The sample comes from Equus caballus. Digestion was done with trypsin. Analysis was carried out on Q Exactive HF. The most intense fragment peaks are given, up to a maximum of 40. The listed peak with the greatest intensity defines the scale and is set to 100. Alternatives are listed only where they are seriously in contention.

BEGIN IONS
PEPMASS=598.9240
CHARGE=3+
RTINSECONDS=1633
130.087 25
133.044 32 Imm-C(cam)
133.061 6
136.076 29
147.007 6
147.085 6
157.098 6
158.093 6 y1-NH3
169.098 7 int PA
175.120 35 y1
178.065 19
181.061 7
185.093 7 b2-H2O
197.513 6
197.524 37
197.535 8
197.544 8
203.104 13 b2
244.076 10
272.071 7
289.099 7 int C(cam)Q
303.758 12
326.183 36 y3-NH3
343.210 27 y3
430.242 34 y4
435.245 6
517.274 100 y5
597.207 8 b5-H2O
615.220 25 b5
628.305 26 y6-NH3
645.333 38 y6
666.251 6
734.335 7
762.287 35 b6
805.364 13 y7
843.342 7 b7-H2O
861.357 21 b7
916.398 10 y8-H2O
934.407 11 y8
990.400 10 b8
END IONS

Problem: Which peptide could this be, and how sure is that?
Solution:
1. TTC(cam)HDFVEC(cam)QSSPAR, probability 99%